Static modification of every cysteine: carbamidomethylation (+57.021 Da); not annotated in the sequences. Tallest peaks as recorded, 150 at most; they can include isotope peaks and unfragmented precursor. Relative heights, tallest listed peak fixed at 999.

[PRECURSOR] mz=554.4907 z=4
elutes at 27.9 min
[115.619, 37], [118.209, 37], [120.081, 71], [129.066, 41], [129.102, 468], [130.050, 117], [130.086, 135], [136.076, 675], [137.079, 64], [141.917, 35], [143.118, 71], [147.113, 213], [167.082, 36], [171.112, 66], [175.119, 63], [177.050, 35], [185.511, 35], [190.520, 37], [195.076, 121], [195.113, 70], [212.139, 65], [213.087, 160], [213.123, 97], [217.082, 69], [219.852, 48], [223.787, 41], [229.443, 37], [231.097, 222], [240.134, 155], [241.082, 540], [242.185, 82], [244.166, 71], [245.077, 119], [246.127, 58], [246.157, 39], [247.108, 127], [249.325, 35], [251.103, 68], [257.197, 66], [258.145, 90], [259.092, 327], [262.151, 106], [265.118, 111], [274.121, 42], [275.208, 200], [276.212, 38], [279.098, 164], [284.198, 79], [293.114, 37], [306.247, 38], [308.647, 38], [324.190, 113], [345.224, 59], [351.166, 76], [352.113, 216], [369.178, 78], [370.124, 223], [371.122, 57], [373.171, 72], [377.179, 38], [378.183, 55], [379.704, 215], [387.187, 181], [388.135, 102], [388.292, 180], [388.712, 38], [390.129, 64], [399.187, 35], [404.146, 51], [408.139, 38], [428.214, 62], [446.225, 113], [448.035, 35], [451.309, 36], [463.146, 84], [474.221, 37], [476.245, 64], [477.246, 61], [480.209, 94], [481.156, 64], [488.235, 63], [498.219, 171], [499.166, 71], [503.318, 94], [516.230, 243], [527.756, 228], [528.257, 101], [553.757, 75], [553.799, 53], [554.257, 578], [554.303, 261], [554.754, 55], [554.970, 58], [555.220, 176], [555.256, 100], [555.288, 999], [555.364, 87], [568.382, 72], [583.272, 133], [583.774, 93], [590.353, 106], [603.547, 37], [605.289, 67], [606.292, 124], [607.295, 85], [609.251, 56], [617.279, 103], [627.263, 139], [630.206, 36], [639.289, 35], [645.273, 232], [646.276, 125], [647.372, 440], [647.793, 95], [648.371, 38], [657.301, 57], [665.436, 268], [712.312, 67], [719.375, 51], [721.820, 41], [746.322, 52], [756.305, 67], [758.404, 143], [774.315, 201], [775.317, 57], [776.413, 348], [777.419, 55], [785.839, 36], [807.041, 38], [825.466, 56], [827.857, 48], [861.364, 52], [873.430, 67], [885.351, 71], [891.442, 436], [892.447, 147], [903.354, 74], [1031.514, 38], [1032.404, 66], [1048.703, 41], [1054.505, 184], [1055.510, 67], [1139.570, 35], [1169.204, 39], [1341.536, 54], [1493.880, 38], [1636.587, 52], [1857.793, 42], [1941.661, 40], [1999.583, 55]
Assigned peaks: [(147.11, "y(1) +K"), (275.21, "y(2) +K"), (388.29, "y(3) +L"), (503.32, "y(4) +N(deam)"), (590.35, "y(5) +S"), (647.37, "y(6) +G"), (324.19, "y(6)^2+"), (776.41, "y(7) +E"), (388.71, "y(7)^2+"), (891.44, "y(8) +D"), (446.23, "y(8)^2+"), (1054.51, "y(9) +Y"), (527.76, "y(9)^2+"), (785.84, "y(13)^2+"), (258.15, "b(2) +KE"), (387.19, "b(3) +E"), (516.23, "b(4) +E"), (645.27, "b(5) +E"), (774.32, "b(6) +E"), (903.35, "b(7) +E"), (1032.40, "b(8) +E"), (129.10, "y(1)-H2O"), (130.09, "y(1)-NH3"), (257.20, "y(2)-H2O"), (758.40, "y(7)-H2O"), (379.70, "y(7)-H2O^2+"), (873.43, "y(8)-H2O"), (583.27, "y(10)-H2O^2+"), (647.79, "y(11)-H2O^2+"), (712.31, "y(12)-H2O^2+"), (240.13, "b(2)-H2O"), (369.18, "b(3)-H2O"), (498.22, "b(4)-H2O"), (627.26, "b(5)-H2O"), (756.31, "b(6)-H2O"), (885.35, "b(7)-H2O"), (488.24, "a(4)"), (617.28, "a(5)"), (746.32, "a(6)"), (217.08, "internal DE-CO"), (231.10, "internal EE-CO"), (241.08, "internal EE-H2O"), (242.19, "internal LK"), (245.08, "internal DE"), (251.10, "internal YD-CO"), (259.09, "internal EE"), (265.12, "internal EY-CO"), (279.10, "internal YD"), (293.11, "internal EY"), (370.12, "internal EEE-H2O"), (373.17, "internal GSN(deam)L"), (388.14, "internal EEE"), (390.13, "internal EYD-H2O"), (408.14, "internal EYD"), (136.08, "imm Y"), (137.08, "imm Y iso1"), (276.21, "y(2) iso1"), (528.26, "y(9)^2+ iso1"), (583.77, "y(10)-H2O^2+ iso1"), (646.28, "b(5) iso1"), (648.37, "y(6) iso1"), (775.32, "b(6) iso1"), (777.42, "y(7) iso1"), (892.45, "y(8) iso1"), (1055.51, "y(9) iso1")]
Likeliest peptide: KEEEEEEEEYDEGSN(deam)LKK (prob. 99%)
Molecular formula: C91H139N21O43
Precursor error: +0.1 ppm
Intensity explained: 58%
Cleavages seen: 16 of 17
From protein: Malectin (MLEC, Q14165)
Position in protein: 230-247
Organism: Homo sapiens
Neutral mass: 2213.934 Da

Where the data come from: The sample was prepared from Homo sapiens. Recorded for this sample: clinical group: histologically normal; time: adult; material: pancreas; extract: basic reversed-phase peptide fractionation; method: basic reversed-phase fractionation, LTQ Orbitrap Elite; fraction: 08. Protease: trypsin. Fragmentation used: HCD.